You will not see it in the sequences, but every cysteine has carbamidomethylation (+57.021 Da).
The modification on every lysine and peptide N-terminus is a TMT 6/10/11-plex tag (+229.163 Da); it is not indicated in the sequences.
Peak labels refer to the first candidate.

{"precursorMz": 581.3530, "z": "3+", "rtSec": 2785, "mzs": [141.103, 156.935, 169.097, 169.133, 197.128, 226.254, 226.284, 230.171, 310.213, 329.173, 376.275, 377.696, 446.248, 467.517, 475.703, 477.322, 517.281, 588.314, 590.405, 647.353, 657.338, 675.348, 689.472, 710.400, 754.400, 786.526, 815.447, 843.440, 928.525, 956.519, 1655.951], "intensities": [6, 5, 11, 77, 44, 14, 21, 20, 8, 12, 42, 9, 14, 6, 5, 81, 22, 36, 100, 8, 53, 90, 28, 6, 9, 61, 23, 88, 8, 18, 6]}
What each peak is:
* 590.405 = y3
* 675.348 = b5
* 843.440 = b7
* 477.322 = y2
* 169.133 = int(PV-CO)
* 786.526 = y5
* 657.338 = b5-H2O
* 197.128 = int(PV)
* 376.275 = y1
* 588.314 = b4
* 689.472 = y4
* 815.447 = a7
* 517.281 = b3
* 230.171 = intact tag
* 956.519 = b8
* 446.248 = b2
* 169.097 = int(PA)
* 754.400 = b6-H2O
* 310.213 = int(LPV)
* 647.353 = a5
* 928.525 = a8
* 141.103 = int(PA-CO)
Peptide call: SEAASPALPVITK (confident, 99%)
Modifications: only the fixed ones; Calculated mass: 1741.0391 Da; Explained intensity: 91%; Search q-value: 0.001; Protein match: Forkhead box protein C2 (FOXC2, Q99958); Residues: 215-227; Protein's organism: Homo sapiens; Order not shown by the fragments: S1-E2, P6-A7

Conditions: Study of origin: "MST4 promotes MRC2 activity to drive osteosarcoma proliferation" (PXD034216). Origin (species): Homo sapiens. The proteins had been digested by trypsin. For these measurements the instrument was Orbitrap Fusion and fragmentation was done by HCD.